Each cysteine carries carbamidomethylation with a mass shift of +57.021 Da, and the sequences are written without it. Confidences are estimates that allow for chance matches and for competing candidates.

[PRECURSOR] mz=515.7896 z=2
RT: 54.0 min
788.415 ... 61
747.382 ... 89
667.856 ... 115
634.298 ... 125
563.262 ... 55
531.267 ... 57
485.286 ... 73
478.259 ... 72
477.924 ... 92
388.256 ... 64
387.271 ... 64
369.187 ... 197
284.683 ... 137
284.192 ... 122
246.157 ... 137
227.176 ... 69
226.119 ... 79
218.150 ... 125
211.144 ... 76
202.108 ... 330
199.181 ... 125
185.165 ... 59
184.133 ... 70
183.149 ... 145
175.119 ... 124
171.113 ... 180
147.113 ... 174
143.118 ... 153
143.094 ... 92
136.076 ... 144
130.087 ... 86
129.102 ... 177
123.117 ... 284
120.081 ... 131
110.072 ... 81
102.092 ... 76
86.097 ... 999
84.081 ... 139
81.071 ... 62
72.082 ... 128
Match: AVILAAMDAR
Estimated confidence: very strong
PTMs: none | Chemical formula: C44H79N13O13S | From protein: Dihydroorotate dehydrogenase (quinone), mitochondrial (Esi_0000_0145, D8LB11) | Species: Ectocarpus siliculosus | Precursor neutral mass: 1029.565 Da
Assignments: 86.097 immonium L/I, 171.113 b2+, 143.118 a2+, 246.157 y2+, 72.082 immonium V, 634.298 y6+, 175.119 y1+, 747.382 y7+, 563.262 y5+

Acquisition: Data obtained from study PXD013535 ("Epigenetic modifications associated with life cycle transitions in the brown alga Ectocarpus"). Sample origin: Ectocarpus siliculosus. Sample conditions: strain: Ec32; material: histones from isolated nuclei; extract: acid-extracted histones, SDS-PAGE gel band, protease digest. Protease used: trypsin. The spectra come from Q Exactive HF-X, and fragmentation was by HCD.